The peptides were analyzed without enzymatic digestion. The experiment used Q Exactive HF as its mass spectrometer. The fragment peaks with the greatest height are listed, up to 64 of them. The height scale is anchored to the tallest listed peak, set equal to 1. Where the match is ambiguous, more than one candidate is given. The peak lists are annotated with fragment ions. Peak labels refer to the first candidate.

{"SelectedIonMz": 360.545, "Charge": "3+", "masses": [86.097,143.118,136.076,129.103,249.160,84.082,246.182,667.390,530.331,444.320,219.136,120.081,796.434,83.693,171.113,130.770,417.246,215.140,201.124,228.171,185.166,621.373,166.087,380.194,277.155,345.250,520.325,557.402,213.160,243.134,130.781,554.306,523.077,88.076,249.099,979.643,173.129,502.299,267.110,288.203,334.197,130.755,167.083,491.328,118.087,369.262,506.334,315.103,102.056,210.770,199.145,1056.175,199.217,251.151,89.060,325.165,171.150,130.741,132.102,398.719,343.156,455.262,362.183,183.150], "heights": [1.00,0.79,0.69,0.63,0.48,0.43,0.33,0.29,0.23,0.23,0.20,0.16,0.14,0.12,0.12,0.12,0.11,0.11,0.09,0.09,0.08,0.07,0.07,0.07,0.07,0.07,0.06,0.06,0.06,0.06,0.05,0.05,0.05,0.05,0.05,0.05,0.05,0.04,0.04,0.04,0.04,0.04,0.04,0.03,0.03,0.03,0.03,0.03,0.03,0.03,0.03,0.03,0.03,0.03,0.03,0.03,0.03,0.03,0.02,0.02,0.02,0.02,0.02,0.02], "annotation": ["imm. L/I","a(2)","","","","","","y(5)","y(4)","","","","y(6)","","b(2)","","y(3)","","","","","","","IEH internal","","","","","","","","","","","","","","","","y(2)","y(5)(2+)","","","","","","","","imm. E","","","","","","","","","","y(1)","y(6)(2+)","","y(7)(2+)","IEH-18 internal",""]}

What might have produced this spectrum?
AVIEHLERL
Est. probability: 99%
Not ruled out: none in contention

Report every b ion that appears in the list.
b2.